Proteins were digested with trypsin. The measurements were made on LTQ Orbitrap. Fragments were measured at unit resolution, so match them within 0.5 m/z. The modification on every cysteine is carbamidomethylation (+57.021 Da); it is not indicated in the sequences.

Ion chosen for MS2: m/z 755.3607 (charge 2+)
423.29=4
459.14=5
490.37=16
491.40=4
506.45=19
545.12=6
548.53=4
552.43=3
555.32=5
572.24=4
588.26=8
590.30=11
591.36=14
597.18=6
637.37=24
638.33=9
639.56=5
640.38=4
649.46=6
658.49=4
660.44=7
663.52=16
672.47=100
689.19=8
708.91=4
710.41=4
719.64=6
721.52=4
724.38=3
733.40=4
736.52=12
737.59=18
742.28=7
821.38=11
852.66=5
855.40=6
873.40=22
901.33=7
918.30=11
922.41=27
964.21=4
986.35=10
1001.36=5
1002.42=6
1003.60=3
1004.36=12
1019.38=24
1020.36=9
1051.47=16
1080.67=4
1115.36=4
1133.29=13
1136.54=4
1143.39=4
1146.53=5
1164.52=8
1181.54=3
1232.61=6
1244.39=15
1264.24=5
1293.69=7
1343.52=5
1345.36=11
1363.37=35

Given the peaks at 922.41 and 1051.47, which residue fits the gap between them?
A gap of 129.06 fits glutamate (E), residue mass 129.04.

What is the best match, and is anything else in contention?
SEELETALMEMVK - 99%

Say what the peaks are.
459.14 is b4; 506.45 is y4; 588.26 is b5; 637.37 is y5; 638.33 is y5 M+1; 689.19 is b6; 733.40 is y6-17; 742.28 is b7-18; 821.38 is y7; 855.40 is b8-18; 873.40 is b8; 922.41 is y8; 986.35 is b9-18; 1004.36 is b9; 1051.47 is y9; 1115.36 is b10-18; 1133.29 is b10; 1146.53 is y10-18; 1164.52 is y10; 1293.69 is y11; 1363.37 is b12

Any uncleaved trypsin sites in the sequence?
No, none.